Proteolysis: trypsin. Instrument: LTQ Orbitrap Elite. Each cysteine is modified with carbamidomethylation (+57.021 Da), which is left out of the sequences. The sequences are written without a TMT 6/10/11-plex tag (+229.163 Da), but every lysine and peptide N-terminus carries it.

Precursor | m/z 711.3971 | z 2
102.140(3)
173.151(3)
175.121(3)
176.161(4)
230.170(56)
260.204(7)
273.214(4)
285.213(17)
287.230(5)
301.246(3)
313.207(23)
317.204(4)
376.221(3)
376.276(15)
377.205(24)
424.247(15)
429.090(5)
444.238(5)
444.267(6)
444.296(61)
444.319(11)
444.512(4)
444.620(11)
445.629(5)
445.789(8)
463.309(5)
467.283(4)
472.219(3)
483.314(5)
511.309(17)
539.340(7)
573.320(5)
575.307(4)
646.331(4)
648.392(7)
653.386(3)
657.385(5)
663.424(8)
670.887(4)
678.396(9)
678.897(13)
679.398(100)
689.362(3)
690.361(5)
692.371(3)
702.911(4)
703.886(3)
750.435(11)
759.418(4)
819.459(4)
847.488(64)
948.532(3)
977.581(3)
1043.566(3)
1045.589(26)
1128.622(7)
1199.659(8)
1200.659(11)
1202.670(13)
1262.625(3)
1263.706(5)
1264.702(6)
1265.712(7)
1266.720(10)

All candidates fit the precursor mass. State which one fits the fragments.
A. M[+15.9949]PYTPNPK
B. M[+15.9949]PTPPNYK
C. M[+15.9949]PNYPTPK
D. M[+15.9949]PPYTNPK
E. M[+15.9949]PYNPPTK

It is B, M[+15.9949]PTPPNYK. Totals of matched b and y ions: 4 for A, 10 for B, 4 for C, 4 for D and 4 for E.

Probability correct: 99%
Marked peaks:
230.170	whole tag
376.276	y1
377.205	b1
424.247	y5(2+)
472.219	PPNY internal
511.309	b3-64
539.340	y2
575.307	b3
653.386	y3
679.398	prec-64(2+)
750.435	y4
819.459	b6-64
847.488	y5
948.532	y6
1045.589	y7